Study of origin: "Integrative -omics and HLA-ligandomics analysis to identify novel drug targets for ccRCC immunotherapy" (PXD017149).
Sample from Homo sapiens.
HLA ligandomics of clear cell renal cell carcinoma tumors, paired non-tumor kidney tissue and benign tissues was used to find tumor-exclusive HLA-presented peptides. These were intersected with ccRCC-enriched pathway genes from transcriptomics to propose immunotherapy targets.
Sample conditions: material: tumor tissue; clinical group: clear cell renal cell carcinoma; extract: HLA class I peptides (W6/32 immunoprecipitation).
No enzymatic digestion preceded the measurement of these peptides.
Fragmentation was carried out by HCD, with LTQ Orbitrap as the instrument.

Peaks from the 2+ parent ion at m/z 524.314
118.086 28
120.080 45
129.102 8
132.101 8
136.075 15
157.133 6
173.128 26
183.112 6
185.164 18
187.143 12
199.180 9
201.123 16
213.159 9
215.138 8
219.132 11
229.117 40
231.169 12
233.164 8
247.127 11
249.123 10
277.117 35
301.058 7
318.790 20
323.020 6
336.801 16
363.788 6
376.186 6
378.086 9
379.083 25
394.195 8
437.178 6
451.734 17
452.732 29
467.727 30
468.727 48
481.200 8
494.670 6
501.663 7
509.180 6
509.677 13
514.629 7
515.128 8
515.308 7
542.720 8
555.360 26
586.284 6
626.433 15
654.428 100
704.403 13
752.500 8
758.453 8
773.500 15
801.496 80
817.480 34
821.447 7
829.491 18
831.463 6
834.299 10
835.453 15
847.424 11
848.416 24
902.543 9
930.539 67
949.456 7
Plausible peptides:
* ARTLLVFEV 0.60
* LLARTVFEV 0.25
* something else 0.15
More than one peptide fits the precursor and some of the fragments.
Neutral mass: 1046.613 Da
Peak identities, taking the likeliest candidate:
y1 118.09
y2 247.13
y3 394.20
b5 555.36
b6 654.43
b7 801.50
b8 930.54
y2-H2O 229.12
y3-H2O 376.19
a6 626.43
a7 773.50
a8 902.54
precursor-H2O(2+) 515.31
imm. F 120.08